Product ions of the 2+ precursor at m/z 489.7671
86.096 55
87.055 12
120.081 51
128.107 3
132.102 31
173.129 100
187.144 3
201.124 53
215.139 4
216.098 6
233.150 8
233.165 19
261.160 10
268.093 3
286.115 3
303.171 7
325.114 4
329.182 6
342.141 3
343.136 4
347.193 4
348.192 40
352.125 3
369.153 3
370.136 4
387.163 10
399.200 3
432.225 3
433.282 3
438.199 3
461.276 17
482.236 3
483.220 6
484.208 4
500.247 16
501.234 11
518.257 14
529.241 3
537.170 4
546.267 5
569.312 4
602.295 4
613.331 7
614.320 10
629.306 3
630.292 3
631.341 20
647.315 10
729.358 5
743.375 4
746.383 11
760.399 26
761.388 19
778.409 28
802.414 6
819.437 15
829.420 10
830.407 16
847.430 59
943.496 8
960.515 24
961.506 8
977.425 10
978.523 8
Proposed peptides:
* SLFLGNNTI: 99%
Molecular formula: C44H71N11O14; Calculated monoisotopic mass: 977.5182 Da; Precursor mass error: +1.5 ppm; Intensity explained: 81%; Bonds covered: 6 of 8; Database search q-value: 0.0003
Explained peaks:
mz,ion
132.102,y1
233.150,y2
347.193,y3
518.257,y5
631.341,y6
778.409,y7
201.124,b2
348.192,b3
461.276,b4
746.383,b7
847.430,b8
215.139,y2-H2O
329.182,y3-H2O
500.247,y5-H2O
501.234,y5-NH3
613.331,y6-H2O
760.399,y7-H2O
761.388,y7-NH3
729.358,b7-NH3
829.420,b8-H2O
830.407,b8-NH3
173.129,a2
433.282,a4
819.437,a8
978.523,p
216.098,internal NT
233.165,internal LF-CO
261.160,internal LF
286.115,internal GNN
387.163,internal GNNT
399.200,internal LGNN
432.225,internal FLGN
86.096,imm(L/I)
87.055,imm(N)
120.081,imm(F)

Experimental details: organism=Homo sapiens. The sample: run type: fraction series; strain: SK-N-MC expressing HLA-A*02:01; material: cells; health: Ewing sarcoma; treatment: untreated; extract: HLA class I peptides (bb7.2 immunoprecipitation); fraction: 7. The samples were not digested with a protease. The mass spectrometer was Orbitrap Fusion.